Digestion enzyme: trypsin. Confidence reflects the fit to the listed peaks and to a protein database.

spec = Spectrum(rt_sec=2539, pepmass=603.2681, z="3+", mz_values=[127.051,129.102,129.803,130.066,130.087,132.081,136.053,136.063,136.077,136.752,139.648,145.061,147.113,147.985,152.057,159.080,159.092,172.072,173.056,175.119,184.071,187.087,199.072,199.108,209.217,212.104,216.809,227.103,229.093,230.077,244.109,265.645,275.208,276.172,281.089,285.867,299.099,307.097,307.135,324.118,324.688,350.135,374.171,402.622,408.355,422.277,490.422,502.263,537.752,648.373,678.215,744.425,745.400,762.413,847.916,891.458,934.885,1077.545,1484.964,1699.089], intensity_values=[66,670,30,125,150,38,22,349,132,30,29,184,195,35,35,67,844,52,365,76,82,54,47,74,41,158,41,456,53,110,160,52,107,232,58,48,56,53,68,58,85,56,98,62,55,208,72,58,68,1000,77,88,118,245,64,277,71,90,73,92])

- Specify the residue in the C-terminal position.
  K (lysine).

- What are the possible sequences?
  - DGGNNDTGWENPEFKK: very high, 99%

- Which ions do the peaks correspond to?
  129.102: y1-H2O, 130.087: y1-NH3, 145.061: a2, 147.113: y1, 159.092: immonium W, 172.072: internal-GN, 173.056: b2, 199.108: internal-PE-CO, 212.104: internal-NP, 227.103: internal-PE, 229.093: internal-NN, 230.077: b3, 244.109: internal-GW, 275.208: y2, 276.172: internal-FK, 324.688: y5^2+, 374.171: internal-PEF, 422.277: y3, 502.263: internal-PEFK, 648.373: y5, 745.400: y6-NH3, 762.413: y6, 891.458: y7, 1077.545: y8

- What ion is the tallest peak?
  What appears at m/z 648.373 is y5, namely the last 5 residues (PEFKK), charge 1+.

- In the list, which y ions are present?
  y1, y2, y3, y5, y6, y7 and y8.

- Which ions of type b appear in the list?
  b2 and b3.

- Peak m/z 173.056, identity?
  That peak, m/z 173.056, is b2: the first 2 residues (DG), charge 1+.